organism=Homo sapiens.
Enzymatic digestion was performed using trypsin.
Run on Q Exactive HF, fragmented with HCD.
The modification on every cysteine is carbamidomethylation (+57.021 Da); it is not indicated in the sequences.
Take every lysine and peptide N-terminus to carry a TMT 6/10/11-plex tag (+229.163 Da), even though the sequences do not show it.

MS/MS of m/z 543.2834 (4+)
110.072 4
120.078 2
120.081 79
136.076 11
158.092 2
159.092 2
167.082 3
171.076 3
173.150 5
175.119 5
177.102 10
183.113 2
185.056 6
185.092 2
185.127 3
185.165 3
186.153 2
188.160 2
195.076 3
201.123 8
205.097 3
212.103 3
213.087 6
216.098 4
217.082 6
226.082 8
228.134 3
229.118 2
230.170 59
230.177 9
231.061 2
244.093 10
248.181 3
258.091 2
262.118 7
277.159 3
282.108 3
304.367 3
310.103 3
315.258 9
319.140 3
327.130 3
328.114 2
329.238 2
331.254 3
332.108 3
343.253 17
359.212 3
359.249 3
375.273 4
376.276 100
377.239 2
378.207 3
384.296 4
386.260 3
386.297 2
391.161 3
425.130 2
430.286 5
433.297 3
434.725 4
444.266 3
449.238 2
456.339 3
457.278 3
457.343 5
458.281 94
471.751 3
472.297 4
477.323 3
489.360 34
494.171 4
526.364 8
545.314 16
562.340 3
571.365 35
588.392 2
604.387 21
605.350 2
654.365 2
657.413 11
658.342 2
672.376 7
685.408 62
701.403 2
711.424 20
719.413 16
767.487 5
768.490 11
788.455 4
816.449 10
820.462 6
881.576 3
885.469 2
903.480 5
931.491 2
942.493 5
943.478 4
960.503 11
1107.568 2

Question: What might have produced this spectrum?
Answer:
  IDINMSGFNETDDLK, 0.99

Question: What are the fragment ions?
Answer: 120.08 [imm F], 177.10 [int(GF-CO)], 201.12 [int(DI-CO)], 205.10 [int(GF)], 216.10 [int(NE-CO)], 217.08 [int(TD)], 226.08 [int(NE-H2O)], 228.13 [int(IN)], 229.12 [int(DI)], 230.17 [intact tag], 231.06 [int(DD)], 244.09 [int(NE)], 262.12 [int(FN)], 315.26 [a1], 319.14 [int(GFN)], 332.11 [int(TDD)], 343.25 [b1], 359.25 [y1-NH3], 376.28 [y1], 391.16 [int(FNE)], 430.29 [a2], 458.28 [b2], 489.36 [y2], 571.37 [b3], 604.39 [y3], 657.41 [a4], 685.41 [b4], 701.40 [y4-H2O], 719.41 [y4], 788.46 [a5], 816.45 [b5], 820.46 [y5], 885.47 [b6-H2O], 903.48 [b6], 931.49 [y6-H2O], 942.49 [b7-H2O], 943.48 [b7-NH3], 960.50 [b7], 1107.57 [b8]

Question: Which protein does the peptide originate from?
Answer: Plastin-3 (PLS3, P13797), residues 321 to 335.

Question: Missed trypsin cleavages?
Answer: None were missed.

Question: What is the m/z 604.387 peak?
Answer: At m/z 604.387 the ion is y3, which denotes the last 3 residues (DLK), charge 1+.

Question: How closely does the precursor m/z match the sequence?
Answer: Compared with the calculated m/z (543.2830), the error amounts to +0.7 ppm.